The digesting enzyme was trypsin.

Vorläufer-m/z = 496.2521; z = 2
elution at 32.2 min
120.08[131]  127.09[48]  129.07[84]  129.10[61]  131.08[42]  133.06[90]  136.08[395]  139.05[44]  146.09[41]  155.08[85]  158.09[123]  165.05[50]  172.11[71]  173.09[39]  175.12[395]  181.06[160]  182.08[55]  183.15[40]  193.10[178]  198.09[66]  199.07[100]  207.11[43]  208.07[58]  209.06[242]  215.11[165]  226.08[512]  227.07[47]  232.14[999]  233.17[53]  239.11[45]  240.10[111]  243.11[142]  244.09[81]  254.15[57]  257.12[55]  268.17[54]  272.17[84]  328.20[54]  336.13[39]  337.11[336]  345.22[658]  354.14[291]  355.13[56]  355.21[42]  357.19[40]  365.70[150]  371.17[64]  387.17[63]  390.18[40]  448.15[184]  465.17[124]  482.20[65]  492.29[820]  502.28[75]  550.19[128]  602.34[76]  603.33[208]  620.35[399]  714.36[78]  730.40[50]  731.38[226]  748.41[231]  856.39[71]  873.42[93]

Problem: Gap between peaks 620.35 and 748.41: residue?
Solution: It works out to 128.06, which fits glutamine (Q) (residue mass 128.06).

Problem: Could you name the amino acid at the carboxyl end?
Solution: R, arginine.

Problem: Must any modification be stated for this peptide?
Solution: No, none.

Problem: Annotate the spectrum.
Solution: F immonium = 120.08, y1-NH3 = 158.09, y1 = 175.12, y2-NH3 = 215.11, b2-H2O = 226.08, b2-NH3 = 227.07, y2 = 232.14, NQ internal = 243.11, b2 = 244.09, QQ internal = 257.12, y3-NH3 = 328.20, y3 = 345.22, b3-H2O = 354.14, b3-NH3 = 355.13, NQQ internal = 371.17, b4-H2O = 482.20, y4 = 492.29, y5-NH3 = 603.33, y5 = 620.35, y6-NH3 = 731.38, y6 = 748.41

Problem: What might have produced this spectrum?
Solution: ENQQFLGR (confidence 99%)